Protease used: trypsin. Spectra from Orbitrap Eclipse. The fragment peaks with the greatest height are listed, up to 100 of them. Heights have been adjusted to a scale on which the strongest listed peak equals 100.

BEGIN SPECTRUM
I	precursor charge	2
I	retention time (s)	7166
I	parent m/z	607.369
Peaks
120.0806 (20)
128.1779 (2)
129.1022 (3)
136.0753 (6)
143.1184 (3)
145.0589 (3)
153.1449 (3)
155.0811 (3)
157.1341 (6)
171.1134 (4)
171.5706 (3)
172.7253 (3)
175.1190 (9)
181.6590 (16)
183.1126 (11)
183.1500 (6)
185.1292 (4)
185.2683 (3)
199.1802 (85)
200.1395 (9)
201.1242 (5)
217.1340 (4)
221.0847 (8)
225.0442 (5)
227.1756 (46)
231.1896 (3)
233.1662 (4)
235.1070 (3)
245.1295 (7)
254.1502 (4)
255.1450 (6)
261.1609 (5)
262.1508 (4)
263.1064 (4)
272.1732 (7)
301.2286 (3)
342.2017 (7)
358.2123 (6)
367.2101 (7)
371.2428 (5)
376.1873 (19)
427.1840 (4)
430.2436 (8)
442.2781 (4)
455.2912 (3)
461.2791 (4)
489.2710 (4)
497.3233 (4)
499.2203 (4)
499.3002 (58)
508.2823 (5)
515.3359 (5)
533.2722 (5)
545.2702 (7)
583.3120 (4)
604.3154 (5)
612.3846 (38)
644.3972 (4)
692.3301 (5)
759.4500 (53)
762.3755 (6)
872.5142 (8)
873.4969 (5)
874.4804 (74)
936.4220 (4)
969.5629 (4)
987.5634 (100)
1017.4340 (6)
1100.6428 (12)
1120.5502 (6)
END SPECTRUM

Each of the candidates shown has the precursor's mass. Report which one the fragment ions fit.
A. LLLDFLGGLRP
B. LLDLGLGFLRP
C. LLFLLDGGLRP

Selected: A, LLLDFLGGLRP. b and y ions that find a matching peak: 10 for A, 7 for B and 6 for C.

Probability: 0.99
Fragment matches: 272.1732 is y2+ | 442.2781 is y4+ | 499.3002 is y5+ | 612.3846 is y6+ | 759.4500 is y7+ | 874.4804 is y8+ | 987.5634 is y9+ | 1100.6428 is y10+ | 227.1756 is b2+ | 455.2912 is b4+ | 255.1450 is y2-NH3+ | 969.5629 is y9-H2O+ | 199.1802 is a2+ | 143.1184 is LG-CO internal | 171.1134 is LG internal | 233.1662 is FL-CO internal | 261.1609 is FL internal | 342.2017 is LLD internal | 376.1873 is LDF internal | 489.2710 is LLDF internal | 120.0806 is imm F